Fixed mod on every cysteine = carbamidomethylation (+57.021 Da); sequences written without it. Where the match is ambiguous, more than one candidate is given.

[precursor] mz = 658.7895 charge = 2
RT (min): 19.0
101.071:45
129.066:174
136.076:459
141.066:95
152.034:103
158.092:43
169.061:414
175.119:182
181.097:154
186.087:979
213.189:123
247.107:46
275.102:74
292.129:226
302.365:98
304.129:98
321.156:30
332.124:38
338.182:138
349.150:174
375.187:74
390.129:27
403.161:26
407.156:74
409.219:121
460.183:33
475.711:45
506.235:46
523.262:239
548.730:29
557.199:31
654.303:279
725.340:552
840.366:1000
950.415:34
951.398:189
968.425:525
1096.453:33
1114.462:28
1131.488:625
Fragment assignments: 101.071 = imm. Q | 136.076 = imm. Y | 158.092 = a(2) | 169.061 = b(2)-NH3 | 175.119 = y(1) | 186.087 = b(2) | 292.129 = int(QY) | 321.156 = a(3) | 332.124 = b(3)-NH3 | 338.182 = y(2) | 349.150 = b(3) | 407.156 = int(YQD) | 409.219 = y(3) | 460.183 = b(4)-NH3 | 475.711 = y(8)-H2O++ | 506.235 = y(4)-NH3 | 523.262 = y(4) | 654.303 = y(5) | 725.340 = y(6) | 840.366 = y(7) | 950.415 = y(8)-H2O | 951.398 = y(8)-NH3 | 968.425 = y(8) | 1114.462 = y(9)-NH3 | 1131.488 = y(9)
Likeliest peptide: GQYQDAMNAYR
Match confidence: near certain, 99%
Other candidates: none
Mods: none
Elemental formula: C55H81N17O19S
Calculated mass: 1315.5615 Da
Mass error: +2.2 ppm
Backbone bonds with an ion: 9 of 10
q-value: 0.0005
Precursor neutral mass: 1315.564 Da

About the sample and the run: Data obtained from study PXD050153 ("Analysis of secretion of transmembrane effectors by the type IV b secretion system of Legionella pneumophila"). Species of origin: Legionella pneumophila. Protease: trypsin. Mass spectrometer: Q Exactive. Fragmentation method: HCD.